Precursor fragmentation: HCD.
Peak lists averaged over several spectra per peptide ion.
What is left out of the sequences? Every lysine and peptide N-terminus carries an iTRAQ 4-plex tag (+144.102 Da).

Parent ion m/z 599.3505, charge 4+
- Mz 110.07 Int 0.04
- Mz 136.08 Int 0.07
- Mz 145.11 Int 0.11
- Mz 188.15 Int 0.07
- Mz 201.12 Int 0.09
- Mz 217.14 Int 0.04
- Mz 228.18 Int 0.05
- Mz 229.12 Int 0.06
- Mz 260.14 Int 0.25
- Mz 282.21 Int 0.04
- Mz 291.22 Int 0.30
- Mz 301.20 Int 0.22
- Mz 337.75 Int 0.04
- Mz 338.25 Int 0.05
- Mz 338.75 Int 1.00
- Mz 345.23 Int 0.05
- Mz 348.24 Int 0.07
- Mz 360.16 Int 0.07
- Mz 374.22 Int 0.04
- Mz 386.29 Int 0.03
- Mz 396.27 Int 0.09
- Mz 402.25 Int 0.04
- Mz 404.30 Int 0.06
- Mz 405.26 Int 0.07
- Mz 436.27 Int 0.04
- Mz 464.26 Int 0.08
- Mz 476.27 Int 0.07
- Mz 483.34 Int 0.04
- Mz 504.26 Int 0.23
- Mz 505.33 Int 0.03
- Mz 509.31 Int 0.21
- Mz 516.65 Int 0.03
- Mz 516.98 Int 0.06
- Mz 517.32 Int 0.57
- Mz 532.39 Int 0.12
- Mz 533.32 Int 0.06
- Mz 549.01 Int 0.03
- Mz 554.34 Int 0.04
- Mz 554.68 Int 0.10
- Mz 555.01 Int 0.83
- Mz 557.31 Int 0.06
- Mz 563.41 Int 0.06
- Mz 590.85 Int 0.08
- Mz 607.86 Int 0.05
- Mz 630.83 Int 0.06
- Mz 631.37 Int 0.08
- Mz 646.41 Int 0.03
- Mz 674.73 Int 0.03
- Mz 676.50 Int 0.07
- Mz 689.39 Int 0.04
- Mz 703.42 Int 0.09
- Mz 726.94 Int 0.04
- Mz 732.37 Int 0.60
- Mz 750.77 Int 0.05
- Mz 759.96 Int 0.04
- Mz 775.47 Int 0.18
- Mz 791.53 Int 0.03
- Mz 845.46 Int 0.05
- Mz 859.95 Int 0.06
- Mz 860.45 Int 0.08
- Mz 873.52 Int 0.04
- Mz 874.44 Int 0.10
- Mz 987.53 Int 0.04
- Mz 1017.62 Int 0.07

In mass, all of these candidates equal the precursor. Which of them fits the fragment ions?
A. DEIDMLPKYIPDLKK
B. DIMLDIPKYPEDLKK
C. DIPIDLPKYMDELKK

Which one? B, DIMLDIPKYPEDLKK. Per candidate, the matched b and y ions number 9 for A, 22 for B and 10 for C.

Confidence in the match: 0.99
Peak assignments: [(291.22, "y1"), (563.41, "y2"), (282.21, "y2^2"), (676.50, "y3"), (338.75, "y3^2"), (791.53, "y4"), (396.27, "y4^2"), (1017.62, "y6"), (509.31, "y6^2"), (590.85, "y7^2"), (726.94, "y8^2"), (775.47, "y9^2"), (517.32, "y9^3"), (555.01, "y10^3"), (674.73, "y13^3"), (260.14, "b1"), (504.26, "b3"), (732.37, "b5"), (845.46, "b6"), (607.86, "b8^2"), (689.39, "b9^2"), (859.95, "b12^2"), (345.23, "a2"), (476.27, "a3"), (201.12, "internal LD-CO"), (229.12, "internal LD"), (360.16, "internal MLD"), (386.29, "internal LK"), (436.27, "internal KY"), (483.34, "internal IPK"), (533.32, "internal PKY"), (646.41, "internal IPKY"), (874.44, "internal PKYPED"), (136.08, "immonium Y"), (145.11, "tag ion"), (860.45, "b12^2 13C")]